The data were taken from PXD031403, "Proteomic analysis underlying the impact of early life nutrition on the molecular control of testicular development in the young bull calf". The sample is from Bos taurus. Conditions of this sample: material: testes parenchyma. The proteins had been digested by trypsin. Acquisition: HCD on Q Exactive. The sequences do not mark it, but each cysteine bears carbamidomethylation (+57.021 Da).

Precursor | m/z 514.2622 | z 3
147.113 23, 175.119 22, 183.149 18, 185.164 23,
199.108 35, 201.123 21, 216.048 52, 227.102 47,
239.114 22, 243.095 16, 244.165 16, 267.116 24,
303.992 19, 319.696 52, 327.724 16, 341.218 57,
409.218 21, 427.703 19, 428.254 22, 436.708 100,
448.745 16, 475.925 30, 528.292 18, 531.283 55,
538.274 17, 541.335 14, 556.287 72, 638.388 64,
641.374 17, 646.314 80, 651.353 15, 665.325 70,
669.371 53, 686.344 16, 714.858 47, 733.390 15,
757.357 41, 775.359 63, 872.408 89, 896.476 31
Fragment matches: 436.708 (y7²⁺), 872.408 (y7), 646.314 (y5), 556.287 (b5), 775.359 (y6), 531.283 (y4), 669.371 (b6), 227.102 (internal PE), 199.108 (internal PE-CO), 175.119 (y1), 239.114 (b2), 409.218 (b4), 427.703 (y7-H2O²⁺), 528.292 (a5), 641.374 (a6), 538.274 (b5-H2O)
Assignment: THGLFLPEDENLR
Conf.: 99%
Modifications: none; Calculated monoisotopic mass: 1539.7682 Da; Matched intensity: 50%; Cleavages seen: 8 of 12; Protein match: Aspartyl/asparaginyl beta-hydroxylase (ASPH, Q28056); Protein's organism: Bos taurus; Measured neutral mass: 1539.765 Da